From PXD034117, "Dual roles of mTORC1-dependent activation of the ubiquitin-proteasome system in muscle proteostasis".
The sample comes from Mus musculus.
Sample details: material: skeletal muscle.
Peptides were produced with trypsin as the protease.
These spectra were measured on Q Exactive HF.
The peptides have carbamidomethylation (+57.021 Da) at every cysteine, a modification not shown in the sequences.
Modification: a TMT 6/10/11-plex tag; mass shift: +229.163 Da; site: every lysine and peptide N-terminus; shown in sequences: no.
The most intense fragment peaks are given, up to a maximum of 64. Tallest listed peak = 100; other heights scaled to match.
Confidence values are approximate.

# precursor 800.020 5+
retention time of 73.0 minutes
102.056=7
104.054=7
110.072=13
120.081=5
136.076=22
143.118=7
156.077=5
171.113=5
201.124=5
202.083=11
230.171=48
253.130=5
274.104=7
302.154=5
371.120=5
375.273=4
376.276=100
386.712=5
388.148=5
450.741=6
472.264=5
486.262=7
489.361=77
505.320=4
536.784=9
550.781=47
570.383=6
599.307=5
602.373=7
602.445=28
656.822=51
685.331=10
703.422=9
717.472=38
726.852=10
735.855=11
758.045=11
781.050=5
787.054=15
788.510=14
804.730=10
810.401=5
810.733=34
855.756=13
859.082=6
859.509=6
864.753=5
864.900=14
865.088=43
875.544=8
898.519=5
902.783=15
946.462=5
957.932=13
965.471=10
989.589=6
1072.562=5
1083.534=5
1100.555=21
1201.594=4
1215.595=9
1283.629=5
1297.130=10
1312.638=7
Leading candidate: QREEQAEPDGTEEADKSAYLMGLNSADLLK - firm
Chemical formula: C162[13C]12H282N41[15N]3O60S
Calculated monoisotopic mass: 3995.0402 Da
Protein's organism: Mus musculus
Fragment annotation:
102.056=7 (imm. E)
104.054=7 (imm. M)
110.072=13 (unassigned)
120.081=5 (unassigned)
136.076=22 (imm. Y)
143.118=7 (internal GL-CO)
156.077=5 (unassigned)
171.113=5 (internal GL)
201.124=5 (unassigned)
202.083=11 (internal NS)
230.171=48 (cleaved tag)
253.130=5 (unassigned)
274.104=7 (internal DGT)
302.154=5 (internal LMG)
371.120=5 (unassigned)
375.273=4 (unassigned)
376.276=100 (y1)
386.712=5 (b4(2+))
388.148=5 (internal NSAD)
450.741=6 (b5(2+))
472.264=5 (unassigned)
486.262=7 (b6(2+))
489.361=77 (y2)
505.320=4 (unassigned)
536.784=9 (unassigned)
550.781=47 (b7(2+))
570.383=6 (unassigned)
599.307=5 (b8(2+))
602.373=7 (unassigned)
602.445=28 (y3)
656.822=51 (b9(2+))
685.331=10 (b10(2+))
703.422=9 (unassigned)
717.472=38 (y4)
726.852=10 (b11-H2O(2+))
735.855=11 (b11(2+))
758.045=11 (b16(3+))
781.050=5 (unassigned)
787.054=15 (b17(3+))
788.510=14 (y5)
804.730=10 (unassigned)
810.401=5 (unassigned)
810.733=34 (b18(3+))
855.756=13 (unassigned)
859.082=6 (unassigned)
859.509=6 (unassigned)
864.753=5 (unassigned)
864.900=14 (b13(2+))
865.088=43 (b19(3+))
875.544=8 (y6)
898.519=5 (unassigned)
902.783=15 (b20(3+))
946.462=5 (b21(3+))
957.932=13 (b15(2+))
965.471=10 (b22(3+))
989.589=6 (y7)
1072.562=5 (a7)
1083.534=5 (b7-NH3)
1100.555=21 (b7)
1201.594=4 (unassigned)
1215.595=9 (b18(2+))
1283.629=5 (unassigned)
1297.130=10 (b19(2+))
1312.638=7 (b9)